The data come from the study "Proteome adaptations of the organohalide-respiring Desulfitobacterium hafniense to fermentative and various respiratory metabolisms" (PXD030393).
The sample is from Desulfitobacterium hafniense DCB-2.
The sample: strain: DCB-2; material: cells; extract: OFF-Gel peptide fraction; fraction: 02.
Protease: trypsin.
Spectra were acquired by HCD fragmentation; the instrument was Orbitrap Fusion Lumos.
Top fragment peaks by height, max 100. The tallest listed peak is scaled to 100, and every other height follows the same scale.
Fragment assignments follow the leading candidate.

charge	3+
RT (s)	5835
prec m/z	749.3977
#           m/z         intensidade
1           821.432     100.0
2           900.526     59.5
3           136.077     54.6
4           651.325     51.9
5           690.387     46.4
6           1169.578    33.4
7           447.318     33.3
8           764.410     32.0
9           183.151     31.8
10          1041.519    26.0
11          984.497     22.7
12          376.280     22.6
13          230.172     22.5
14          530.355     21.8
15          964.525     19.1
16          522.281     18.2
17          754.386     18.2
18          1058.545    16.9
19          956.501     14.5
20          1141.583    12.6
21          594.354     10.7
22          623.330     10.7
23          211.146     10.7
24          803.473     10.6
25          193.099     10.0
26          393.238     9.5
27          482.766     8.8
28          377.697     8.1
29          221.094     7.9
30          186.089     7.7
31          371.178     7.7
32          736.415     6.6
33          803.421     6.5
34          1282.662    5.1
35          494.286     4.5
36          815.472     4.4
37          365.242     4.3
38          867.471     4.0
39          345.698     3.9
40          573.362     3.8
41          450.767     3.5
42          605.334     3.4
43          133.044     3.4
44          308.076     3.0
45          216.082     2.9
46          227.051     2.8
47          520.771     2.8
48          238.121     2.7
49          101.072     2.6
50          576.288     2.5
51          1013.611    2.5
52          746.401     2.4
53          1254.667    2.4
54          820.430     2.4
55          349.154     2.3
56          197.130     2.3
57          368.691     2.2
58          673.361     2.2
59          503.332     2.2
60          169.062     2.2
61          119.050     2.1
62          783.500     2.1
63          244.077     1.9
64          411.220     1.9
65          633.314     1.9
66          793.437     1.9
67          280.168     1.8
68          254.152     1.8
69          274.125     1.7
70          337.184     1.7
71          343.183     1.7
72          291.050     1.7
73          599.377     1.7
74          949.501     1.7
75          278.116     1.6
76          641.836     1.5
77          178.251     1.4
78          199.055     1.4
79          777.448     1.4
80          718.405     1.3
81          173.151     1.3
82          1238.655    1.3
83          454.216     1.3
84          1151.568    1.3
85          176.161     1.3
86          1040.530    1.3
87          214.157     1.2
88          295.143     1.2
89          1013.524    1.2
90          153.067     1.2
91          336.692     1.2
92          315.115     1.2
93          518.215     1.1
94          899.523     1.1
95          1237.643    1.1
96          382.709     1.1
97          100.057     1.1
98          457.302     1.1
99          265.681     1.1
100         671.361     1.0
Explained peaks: Imm-Q = 101.072; Imm-C(cam) = 133.044; Imm-Y = 136.077; internal LP-CO = 183.151; internal GQ = 186.089; internal GY-CO = 193.099; internal LP = 211.146; internal GY = 221.094; intact tag = 230.172; internal IC(cam) = 274.125; internal GYG = 278.116; internal C(cam)M(ox) = 308.076; y4-CH4SO++ = 345.698; internal YGQ = 349.154; a1 = 365.242; internal PIC(cam) = 371.178; y1 = 376.280; y4++ = 377.697; b1 = 393.238; y2 = 447.318; y6-CH4SO++ = 450.767; y6++ = 482.766; a2 = 494.286; internal PIC(cam)M(ox) = 518.215; b2 = 522.281; y3-CH4SO = 530.355; y3 = 594.354; a3 = 623.330; b3-H2O = 633.314; b3 = 651.325; y4-CH4SO = 690.387; a4 = 736.415; b4-H2O = 746.401; y4 = 754.386; b4 = 764.410; a5 = 793.437; b5-H2O = 803.421; y5-CH4SO = 803.473; b5 = 821.432; y5 = 867.471; y6-CH4SO = 900.526; a6 = 956.501; y6 = 964.525; b6 = 984.497; a7 = 1013.524; y7-CH4SO = 1013.611; b7 = 1041.519; a8 = 1141.583; b8-H2O = 1151.568; b8 = 1169.578; a9 = 1254.667; b9 = 1282.662
Proposed peptide: (tmt)-YEELGYGQLPIC(cam)M(ox)AK(tmt), 99%
Modified residues: a TMT 6/10/11-plex tag on the N-terminus, carbamidomethylation on C12, oxidation on M13 and a TMT 6/10/11-plex tag on K15
Elemental formula: C95[13C]8H162N20[15N]2O29S2
Theoretical neutral mass: 2245.1529 Da
Intensity explained: 89%